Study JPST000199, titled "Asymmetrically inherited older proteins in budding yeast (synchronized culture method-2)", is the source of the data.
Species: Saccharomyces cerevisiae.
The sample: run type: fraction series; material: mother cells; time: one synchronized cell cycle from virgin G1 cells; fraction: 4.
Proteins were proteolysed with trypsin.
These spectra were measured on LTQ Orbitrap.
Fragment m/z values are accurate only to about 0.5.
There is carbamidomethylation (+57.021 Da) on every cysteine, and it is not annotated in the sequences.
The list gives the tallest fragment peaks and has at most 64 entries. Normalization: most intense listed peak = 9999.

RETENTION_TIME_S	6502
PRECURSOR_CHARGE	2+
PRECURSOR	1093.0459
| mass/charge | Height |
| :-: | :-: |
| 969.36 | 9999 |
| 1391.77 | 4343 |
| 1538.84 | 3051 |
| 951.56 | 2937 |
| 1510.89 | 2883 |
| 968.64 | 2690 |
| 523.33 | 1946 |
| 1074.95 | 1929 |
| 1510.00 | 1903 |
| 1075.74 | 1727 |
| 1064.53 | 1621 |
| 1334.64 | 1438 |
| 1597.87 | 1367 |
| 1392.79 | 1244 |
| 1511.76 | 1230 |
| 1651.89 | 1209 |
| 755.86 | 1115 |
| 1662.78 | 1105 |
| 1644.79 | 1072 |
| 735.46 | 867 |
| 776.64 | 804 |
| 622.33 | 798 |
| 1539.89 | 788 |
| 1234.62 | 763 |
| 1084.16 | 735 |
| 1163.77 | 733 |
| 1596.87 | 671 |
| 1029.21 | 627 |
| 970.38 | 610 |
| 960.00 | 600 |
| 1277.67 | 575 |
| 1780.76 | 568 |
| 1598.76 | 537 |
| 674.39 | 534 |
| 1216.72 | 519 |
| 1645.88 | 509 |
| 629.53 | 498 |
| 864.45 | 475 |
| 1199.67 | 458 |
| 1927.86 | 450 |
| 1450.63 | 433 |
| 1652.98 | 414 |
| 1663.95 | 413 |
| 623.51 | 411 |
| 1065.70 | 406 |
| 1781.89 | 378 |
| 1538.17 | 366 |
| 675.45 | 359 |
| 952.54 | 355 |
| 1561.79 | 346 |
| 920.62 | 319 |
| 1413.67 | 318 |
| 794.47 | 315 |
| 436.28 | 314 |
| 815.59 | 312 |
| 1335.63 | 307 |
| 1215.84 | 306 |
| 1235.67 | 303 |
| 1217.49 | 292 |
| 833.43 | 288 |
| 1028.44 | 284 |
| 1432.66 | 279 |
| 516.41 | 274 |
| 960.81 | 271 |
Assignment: EKFELFGGNVISELVSCEK [near certain]
Mods: only the fixed ones
Theoretical neutral mass: 2184.0773 Da
Precursor error: -0.0 ppm
Matched intensity: 51%
Cleavages seen: 15 of 18
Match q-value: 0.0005
Organism: Saccharomyces cerevisiae
Precursor neutral mass: 2184.077 Da
Order taken from the database: E1-K2, C17-K19
Ions assigned: y3 at 436.28, b4-H2O at 516.41, y4 at 523.33, y5 at 622.33, y5 isotope at 623.51, b5-H2O at 629.53, y6 at 735.46, b6-H2O at 776.64, b6 at 794.47, b7-H2O at 833.43, y7 at 864.45, y8 at 951.56, y8 isotope at 952.54, y9 at 1064.53, y9 isotope at 1065.70, precursor-H2O²⁺ at 1084.16, y10 at 1163.77, b11-H2O at 1216.72, b11 at 1234.62, b11 isotope at 1235.67, y11 at 1277.67, y12 at 1334.64, y12 isotope at 1335.63, y13 at 1391.77, y13 isotope at 1392.79, b13-H2O at 1432.66, b13 at 1450.63, y14 at 1538.84, y14 isotope at 1539.89, b15-H2O at 1644.79, y15 at 1651.89, y15 isotope at 1652.98, b15 at 1662.78, b15 isotope at 1663.95, y16 at 1780.76, y16 isotope at 1781.89, y17 at 1927.86